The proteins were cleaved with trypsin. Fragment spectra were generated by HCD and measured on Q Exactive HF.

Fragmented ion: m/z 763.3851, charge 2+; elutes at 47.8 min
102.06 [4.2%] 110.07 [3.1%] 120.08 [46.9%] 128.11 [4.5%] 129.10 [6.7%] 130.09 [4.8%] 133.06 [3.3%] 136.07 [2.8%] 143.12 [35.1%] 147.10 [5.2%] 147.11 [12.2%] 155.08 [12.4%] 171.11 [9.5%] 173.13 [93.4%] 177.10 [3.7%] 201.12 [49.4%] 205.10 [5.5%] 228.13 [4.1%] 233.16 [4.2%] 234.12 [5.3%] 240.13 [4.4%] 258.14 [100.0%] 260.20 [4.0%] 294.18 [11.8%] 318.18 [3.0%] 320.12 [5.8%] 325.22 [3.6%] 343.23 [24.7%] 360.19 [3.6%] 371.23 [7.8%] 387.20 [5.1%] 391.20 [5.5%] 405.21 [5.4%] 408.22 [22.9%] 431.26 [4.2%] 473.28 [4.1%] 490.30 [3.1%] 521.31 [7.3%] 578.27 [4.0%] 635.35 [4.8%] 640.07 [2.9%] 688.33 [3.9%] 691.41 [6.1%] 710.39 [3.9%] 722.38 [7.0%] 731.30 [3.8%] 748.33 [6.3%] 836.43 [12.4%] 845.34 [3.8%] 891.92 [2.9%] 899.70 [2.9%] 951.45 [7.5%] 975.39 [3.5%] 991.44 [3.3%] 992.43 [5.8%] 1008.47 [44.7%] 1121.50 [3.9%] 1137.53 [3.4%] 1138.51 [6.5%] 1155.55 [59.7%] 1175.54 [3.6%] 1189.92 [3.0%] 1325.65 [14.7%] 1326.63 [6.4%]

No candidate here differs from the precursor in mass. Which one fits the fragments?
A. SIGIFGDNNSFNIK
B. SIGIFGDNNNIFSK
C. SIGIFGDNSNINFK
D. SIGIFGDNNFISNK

C fits best. The b and y ion matches total 13 for A, 11 for B, 15 for C and 11 for D.

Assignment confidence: secure, 99%
Matched peaks: b3 (258.14), a2 (173.13), y10 (1155.55), b2 (201.12), immonium F (120.08), y9 (1008.47), int(IG-CO) (143.12), a4 (343.23), y3 (408.22), y12 (1325.65), y7 (836.43), y1 (147.11), y2 (294.18), int(IG) (171.11), b4 (371.23), y8 (951.45), y4 (521.31), y6 (722.38), y1-H2O (129.10), y10-NH3 (1138.51), int(FGD) (320.12), int(FG) (205.10), y3-NH3 (391.20), y5 (635.35), y1-NH3 (130.09), b3-H2O (240.13), int(NI) (228.13), y10 2+ (578.27), int(FG-CO) (177.10), y10-H2O (1137.53), int(GIF) (318.18)